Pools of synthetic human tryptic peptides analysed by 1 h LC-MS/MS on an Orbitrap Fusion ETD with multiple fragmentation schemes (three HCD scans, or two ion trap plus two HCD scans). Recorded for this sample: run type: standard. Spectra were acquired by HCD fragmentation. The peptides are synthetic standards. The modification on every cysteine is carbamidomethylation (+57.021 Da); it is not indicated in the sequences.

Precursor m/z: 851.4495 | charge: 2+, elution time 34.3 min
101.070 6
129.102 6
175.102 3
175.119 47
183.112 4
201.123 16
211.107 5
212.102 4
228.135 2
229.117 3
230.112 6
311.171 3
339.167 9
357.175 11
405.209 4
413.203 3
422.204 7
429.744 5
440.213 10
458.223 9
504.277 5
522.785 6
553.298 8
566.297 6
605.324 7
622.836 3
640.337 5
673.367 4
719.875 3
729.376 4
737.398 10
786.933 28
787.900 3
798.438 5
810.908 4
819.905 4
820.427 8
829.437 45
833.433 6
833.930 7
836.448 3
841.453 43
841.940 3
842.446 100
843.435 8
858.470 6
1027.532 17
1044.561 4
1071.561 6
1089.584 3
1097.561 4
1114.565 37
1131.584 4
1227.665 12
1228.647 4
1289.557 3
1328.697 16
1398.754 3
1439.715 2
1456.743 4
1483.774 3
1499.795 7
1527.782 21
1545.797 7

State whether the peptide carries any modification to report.
None.

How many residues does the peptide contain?
14 amino acid residues.

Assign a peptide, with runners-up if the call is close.
* EVQTLSWPRTVTER: 99%

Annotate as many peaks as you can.
175.119 y(1) +R; 405.209 y(3) +TE; 504.277 y(4) +V; 605.324 y(5) +T; 858.470 y(7) +PR; 429.744 y(7)^2; 1044.561 y(8) +W; 522.785 y(8)^2; 1131.584 y(9) +S; 566.297 y(9)^2; 622.836 y(10)^2 +L; 673.367 y(11)^2 +T; 737.398 y(12)^2 +Q; 786.933 y(13)^2 +V; 229.117 b(2) +EV; 357.175 b(3) +Q; 458.223 b(4) +T; 1097.561 b(9); 1398.754 b(12) +TVT; 1527.782 b(13) +E; 841.453 y(7)-17; 1027.532 y(8)-17; 1114.565 y(9)-17; 1227.665 y(10)-17; 1328.697 y(11)-17; 1456.743 y(12)-17; 211.107 b(2)-18; 339.167 b(3)-18; 440.213 b(4)-18; 553.298 b(5)-18; 640.337 b(6)-18; 201.123 a(2); 842.446 parent-18^2; 212.102 internal QT-18; 228.135 internal VQ; 230.112 internal QT; 101.070 immonium Q